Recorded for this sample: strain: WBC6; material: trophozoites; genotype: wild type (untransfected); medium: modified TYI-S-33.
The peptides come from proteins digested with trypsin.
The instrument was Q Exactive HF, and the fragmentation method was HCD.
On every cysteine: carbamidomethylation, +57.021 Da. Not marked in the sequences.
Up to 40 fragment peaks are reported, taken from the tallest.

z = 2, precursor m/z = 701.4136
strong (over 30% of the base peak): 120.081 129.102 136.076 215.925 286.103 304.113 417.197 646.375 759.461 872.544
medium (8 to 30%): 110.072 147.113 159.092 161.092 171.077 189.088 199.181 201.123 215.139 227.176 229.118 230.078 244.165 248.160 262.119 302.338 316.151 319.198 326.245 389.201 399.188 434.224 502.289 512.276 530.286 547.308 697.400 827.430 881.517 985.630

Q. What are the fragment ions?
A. 147.113 y1 | 248.160 y2 | 319.198 y3 | 434.224 y4 | 547.308 y5 | 646.375 y6 | 759.461 y7 | 872.544 y8 | 985.630 y9 | 189.088 b2 | 304.113 b3 | 417.197 b4 | 530.286 b5 | 129.102 y1-H2O | 171.077 b2-H2O | 286.103 b3-H2O | 399.188 b4-H2O | 512.276 b5-H2O | 161.092 a2 | 389.201 a4 | 502.289 a5 | 199.181 LI-CO internal | 201.123 DL-CO internal | 227.176 LI internal | 229.118 DL internal | 316.151 SDL internal | 326.245 LIV internal

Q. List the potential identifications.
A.
* TSDLILIVLDATK 99%

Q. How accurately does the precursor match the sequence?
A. The computed m/z is 701.4136; the error is therefore 0.0 ppm.

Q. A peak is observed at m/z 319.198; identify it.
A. The peak at m/z 319.198 is assigned to y3, which represents the last 3 residues (ATK), charge 1+.

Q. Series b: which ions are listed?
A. b2, b3, b4 and b5.

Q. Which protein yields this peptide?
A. Developmentally regulated GTP-binding protein 1 (QR46_0775, A0A132NYT1), residues 140 to 152.